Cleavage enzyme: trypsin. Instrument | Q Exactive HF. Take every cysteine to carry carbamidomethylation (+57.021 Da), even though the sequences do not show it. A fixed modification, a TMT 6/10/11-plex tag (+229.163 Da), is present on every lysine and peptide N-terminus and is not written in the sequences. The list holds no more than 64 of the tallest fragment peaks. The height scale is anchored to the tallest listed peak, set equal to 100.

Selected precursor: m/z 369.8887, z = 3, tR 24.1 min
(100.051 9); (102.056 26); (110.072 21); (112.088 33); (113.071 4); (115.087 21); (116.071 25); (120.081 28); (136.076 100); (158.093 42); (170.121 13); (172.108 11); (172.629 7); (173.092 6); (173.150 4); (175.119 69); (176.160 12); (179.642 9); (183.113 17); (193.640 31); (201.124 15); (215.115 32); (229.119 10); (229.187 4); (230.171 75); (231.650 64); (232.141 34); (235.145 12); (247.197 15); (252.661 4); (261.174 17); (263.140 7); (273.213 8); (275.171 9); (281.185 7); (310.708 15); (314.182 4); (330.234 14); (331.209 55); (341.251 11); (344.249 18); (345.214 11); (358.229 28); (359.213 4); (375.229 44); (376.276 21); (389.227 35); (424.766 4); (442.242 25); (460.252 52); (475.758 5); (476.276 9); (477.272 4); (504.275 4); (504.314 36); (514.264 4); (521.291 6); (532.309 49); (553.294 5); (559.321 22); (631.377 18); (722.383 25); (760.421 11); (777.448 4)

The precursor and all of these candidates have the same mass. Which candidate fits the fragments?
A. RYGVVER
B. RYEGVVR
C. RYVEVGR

Pick C, RYVEVGR. The b and y ions that match come to 5 for A, 5 for B and 10 for C.

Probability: 0.99
Fragment assignments:
mz,ion
102.056,Imm-E
112.088,Imm-R-NH3
136.076,Imm-Y
158.093,y1-NH3
175.119,y1
193.640,b1 2+
201.124,internal-VE-CO
215.115,y2-NH3
229.119,internal-VE
230.171,cleaved tag
232.141,y2
235.145,internal-YV-CO
263.140,internal-YV
275.171,b2 2+
314.182,y3-NH3
331.209,y3
389.227,b4 2+
442.242,y4-H2O
460.252,y4
532.309,b2-NH3
559.321,y5
631.377,b3-NH3
722.383,y6
760.421,b4-NH3
777.448,b4